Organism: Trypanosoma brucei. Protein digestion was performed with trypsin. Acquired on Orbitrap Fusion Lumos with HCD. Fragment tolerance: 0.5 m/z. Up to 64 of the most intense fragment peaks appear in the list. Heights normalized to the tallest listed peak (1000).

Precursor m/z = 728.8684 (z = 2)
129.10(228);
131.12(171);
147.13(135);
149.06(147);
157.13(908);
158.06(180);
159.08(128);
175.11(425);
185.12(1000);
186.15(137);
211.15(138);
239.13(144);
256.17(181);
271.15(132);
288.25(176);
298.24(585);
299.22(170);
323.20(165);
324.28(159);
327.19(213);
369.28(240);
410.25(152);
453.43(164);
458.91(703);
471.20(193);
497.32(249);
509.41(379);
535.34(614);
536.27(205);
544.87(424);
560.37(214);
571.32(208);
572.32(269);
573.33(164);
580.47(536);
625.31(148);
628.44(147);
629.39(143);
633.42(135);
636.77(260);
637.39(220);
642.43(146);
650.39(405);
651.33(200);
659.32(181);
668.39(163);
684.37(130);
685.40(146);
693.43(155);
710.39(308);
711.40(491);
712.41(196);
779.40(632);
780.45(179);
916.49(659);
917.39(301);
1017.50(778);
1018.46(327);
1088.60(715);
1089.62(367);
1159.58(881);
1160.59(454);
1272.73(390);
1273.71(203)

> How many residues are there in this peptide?
Its length is 13 residues.

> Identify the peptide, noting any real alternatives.
AIIAATHEDC[+57.0215]SLR (confident)

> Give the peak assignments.
| m/z | ion |
|---|---|
| 175.11 | y1 |
| 288.25 | y2 |
| 535.34 | y4 |
| 650.39 | y5 |
| 779.40 | y6 |
| 916.49 | y7 |
| 458.91 | y7++ |
| 1017.50 | y8 |
| 509.41 | y8++ |
| 1088.60 | y9 |
| 544.87 | y9++ |
| 1159.58 | y10 |
| 580.47 | y10++ |
| 1272.73 | y11 |
| 636.77 | y11++ |
| 693.43 | y12++ |
| 185.12 | b2 |
| 298.24 | b3 |
| 369.28 | b4 |
| 157.13 | a2 or y1-H2O |
| 536.27 | y4 isotope |
| 651.33 | y5 isotope |
| 780.45 | y6 isotope |
| 917.39 | y7 isotope |
| 1018.46 | y8 isotope |
| 1089.62 | y9 isotope |
| 1160.59 | y10 isotope |
| 1273.71 | y11 isotope |

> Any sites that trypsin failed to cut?
No, none.

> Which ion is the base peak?
Ion: b2. m/z: 185.12. Corresponds to the first 2 residues (AI), charge 1+.